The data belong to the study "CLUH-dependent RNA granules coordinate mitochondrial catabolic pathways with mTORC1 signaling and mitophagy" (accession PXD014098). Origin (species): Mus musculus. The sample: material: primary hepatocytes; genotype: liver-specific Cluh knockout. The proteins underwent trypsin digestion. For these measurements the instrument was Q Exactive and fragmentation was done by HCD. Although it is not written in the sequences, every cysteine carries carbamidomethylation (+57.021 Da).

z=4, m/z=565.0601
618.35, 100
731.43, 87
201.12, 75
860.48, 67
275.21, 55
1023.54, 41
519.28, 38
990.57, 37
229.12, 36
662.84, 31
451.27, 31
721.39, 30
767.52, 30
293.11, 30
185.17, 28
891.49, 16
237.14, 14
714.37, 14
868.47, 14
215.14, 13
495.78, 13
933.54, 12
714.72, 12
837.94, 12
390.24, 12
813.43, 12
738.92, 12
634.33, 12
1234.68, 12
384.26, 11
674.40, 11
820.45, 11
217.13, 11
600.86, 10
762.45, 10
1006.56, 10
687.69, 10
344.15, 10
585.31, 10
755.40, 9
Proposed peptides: {"VEELLHVIGPFYEIVEDKK": 0.99}
Modified residues: none; Monoisotopic mass: 2256.2042 Da; Share of listed intensity explained: 72%; Cleavages seen: 12 of 18; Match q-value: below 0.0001; Taxon: Mus musculus; Measured neutral mass: 2256.211 Da; Stretches of unproven order: V1-E2, E3-H6, P10-F11
Peak assignments:
275.21 → y2
390.24 → y3
519.28 → y4
618.35 → y5
731.43 → y6
860.48 → y7
1023.54 → y8
634.33 → y10^2+
662.84 → y11^2+
229.12 → b2
721.39 → b6
820.45 → b7
933.54 → b8
990.57 → b9
495.78 → b9^2+
1234.68 → b11
201.12 → a2
237.14 → internal-HV
293.11 → internal-YE
344.15 → internal-VED